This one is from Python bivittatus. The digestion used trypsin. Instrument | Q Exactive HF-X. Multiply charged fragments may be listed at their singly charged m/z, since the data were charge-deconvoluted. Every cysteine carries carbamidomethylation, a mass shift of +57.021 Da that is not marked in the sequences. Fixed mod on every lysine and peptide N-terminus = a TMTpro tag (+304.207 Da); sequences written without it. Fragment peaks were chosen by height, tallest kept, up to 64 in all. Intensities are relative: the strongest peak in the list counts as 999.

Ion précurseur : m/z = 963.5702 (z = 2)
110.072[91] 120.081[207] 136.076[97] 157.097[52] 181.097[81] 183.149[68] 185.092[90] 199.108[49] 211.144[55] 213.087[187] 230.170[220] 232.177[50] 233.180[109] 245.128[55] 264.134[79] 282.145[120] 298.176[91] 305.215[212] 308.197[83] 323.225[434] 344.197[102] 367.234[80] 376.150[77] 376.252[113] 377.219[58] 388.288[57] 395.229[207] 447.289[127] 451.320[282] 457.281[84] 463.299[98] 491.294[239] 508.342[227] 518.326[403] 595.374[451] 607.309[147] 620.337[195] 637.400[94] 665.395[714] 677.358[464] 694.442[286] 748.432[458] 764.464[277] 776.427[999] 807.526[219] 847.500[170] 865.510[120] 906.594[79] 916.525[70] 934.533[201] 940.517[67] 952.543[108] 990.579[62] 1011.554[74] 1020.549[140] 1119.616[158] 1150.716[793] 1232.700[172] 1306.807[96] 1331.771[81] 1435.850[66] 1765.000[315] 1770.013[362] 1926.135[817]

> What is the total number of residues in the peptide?
It contains 12 residues.

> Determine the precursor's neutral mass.
That works out to 1925.126 Da: (m/z − 1.00728) × 2.

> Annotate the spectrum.
120.08 is immonium F | 157.10 is int. GV | 245.13 is int. PF | 305.22 is cleaved tag | 344.20 is int. VPF | 451.32 is y1 | 457.28 is int. PFVL | 463.30 is a1 | 491.29 is b1 | 508.34 is y2 | 518.33 is y7-H2O²⁺ | 595.37 is y3 | 620.34 is b2 | 677.36 is b3 | 694.44 is y4 | 748.43 is a4 | 776.43 is b4 | 807.53 is y5 | 906.59 is y6 | 1020.55 is b6 | 1119.62 is b7 | 1150.72 is y8 | 1232.70 is b8 | 1306.81 is y10 | 1331.77 is b9 | 1435.85 is y11 | 1926.14 is p

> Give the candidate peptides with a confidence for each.
1) WEGVPFVLVSGK (secure, 99%)

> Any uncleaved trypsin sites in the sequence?
No.

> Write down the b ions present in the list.
b1, b2, b3, b4, b6, b7, b8 and b9.

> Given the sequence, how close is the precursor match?
The computed m/z is 963.5709; the error is therefore -0.7 ppm.

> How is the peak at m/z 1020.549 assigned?
m/z 1020.549 is assigned as b6, that is, the first 6 residues (WEGVPF), charge 1+.